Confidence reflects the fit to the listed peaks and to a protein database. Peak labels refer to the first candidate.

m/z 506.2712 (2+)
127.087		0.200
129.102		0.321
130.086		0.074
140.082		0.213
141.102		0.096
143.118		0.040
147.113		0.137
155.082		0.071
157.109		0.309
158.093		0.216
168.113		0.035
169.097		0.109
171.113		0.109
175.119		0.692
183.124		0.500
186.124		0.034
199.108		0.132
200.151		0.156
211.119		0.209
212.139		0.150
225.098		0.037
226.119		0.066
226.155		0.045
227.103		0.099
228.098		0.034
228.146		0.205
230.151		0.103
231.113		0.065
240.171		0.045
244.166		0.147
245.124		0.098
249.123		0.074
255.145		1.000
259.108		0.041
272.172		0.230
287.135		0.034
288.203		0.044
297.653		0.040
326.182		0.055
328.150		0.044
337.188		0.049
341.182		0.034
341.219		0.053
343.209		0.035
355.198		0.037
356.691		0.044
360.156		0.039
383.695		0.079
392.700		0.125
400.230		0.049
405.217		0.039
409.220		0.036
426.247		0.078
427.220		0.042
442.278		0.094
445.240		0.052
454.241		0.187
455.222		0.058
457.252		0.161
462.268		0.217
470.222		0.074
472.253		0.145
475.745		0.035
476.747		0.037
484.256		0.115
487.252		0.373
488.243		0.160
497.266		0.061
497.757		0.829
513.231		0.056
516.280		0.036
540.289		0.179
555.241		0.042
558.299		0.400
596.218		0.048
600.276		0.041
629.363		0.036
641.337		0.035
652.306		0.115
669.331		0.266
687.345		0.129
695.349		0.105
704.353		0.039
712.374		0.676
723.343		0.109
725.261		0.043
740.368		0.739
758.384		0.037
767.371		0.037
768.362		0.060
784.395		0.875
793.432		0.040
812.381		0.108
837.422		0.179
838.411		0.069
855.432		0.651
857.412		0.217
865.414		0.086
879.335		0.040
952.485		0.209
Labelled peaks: [(175.119, "y1 +R"), (272.172, "y2 +P"), (343.209, "y3 +A"), (400.230, "y4 +G"), (457.252, "y5 +G"), (558.299, "y6 +T"), (687.345, "y7 +E"), (784.395, "y8 +P"), (392.700, "y8++"), (855.432, "y9 +A"), (228.146, "b2 +RA"), (454.241, "b4 +PE"), (669.331, "b7 +TGG"), (740.368, "b8 +A"), (837.422, "b9 +P"), (157.109, "y1-H2O"), (158.093, "y1-NH3"), (255.145, "y2-NH3"), (326.182, "y3-NH3"), (540.289, "y6-H2O"), (767.371, "y8-NH3"), (383.695, "y8-H2O++"), (838.411, "y9-NH3"), (211.119, "b2-NH3"), (297.653, "b6-H2O++"), (652.306, "b7-NH3"), (723.343, "b8-NH3"), (200.151, "a2"), (426.247, "a4"), (641.337, "a7"), (712.374, "a8"), (497.266, "prec-H2O++"), (497.757, "prec-NH3++"), (141.102, "internal-AP-CO"), (169.097, "internal-AP"), (199.108, "internal-PE-CO"), (226.119, "internal-GAP"), (227.103, "internal-PE"), (287.135, "internal-TGGA"), (328.150, "internal-PET"), (513.231, "internal-PETGGA")]
Rank 1: RAPETGGAPR
Estimated confidence: 99%
PTMs: none
Formula: C41H70N16O14
Monoisotopic mass: 1010.5257 Da
Error: +2.1 ppm
Order not shown by the fragments: none

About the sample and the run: Sampled organism(s): Homo sapiens. The sample: clinical group: histologically normal; time: fetal; material: brain; extract: basic reversed-phase peptide fractionation; method: basic reversed-phase fractionation, LTQ Orbitrap Elite; fraction: 15. Digestion protease: trypsin. Fragmented by HCD.